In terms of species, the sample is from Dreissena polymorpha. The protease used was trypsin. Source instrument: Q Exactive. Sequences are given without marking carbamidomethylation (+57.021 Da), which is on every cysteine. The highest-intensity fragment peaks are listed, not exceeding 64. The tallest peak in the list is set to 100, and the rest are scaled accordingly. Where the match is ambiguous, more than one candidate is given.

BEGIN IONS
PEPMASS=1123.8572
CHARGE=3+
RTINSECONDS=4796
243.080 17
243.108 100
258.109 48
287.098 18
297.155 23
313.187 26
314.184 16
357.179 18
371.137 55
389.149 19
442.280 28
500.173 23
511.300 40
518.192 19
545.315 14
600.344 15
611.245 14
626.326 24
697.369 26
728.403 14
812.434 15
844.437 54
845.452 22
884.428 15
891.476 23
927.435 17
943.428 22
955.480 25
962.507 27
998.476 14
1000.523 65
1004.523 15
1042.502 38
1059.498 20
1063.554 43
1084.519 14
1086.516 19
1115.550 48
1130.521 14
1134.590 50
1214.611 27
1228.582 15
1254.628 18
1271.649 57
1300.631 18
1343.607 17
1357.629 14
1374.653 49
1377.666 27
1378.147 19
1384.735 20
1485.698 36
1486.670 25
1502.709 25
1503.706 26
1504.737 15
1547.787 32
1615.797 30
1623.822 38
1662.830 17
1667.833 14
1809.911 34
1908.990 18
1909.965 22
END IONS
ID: EMQEVDMNQQEVVFDYLHATAYQGTPLGR [almost certain]
Explained intensity: 32% | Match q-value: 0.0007 | Organism: Dreissena polymorpha | Measured neutral mass: 3368.550 Da | Order not shown by the fragments: E1-Q3, V5-E11, G24-T25, P26-R29
Interpreted peaks:
243.080,b2-H2O
357.179,internal QEV
371.137,b3-H2O
389.149,b3
442.280,y4
500.173,b4-H2O
518.192,b4
600.344,y6
728.403,y7
891.476,y8
962.507,y9
1004.523,y18++
1063.554,y10
1134.590,y11
1254.628,y12-NH3
1271.649,y12
1384.735,y13
1547.787,y14
1662.830,y15
1809.911,y16
1908.990,y17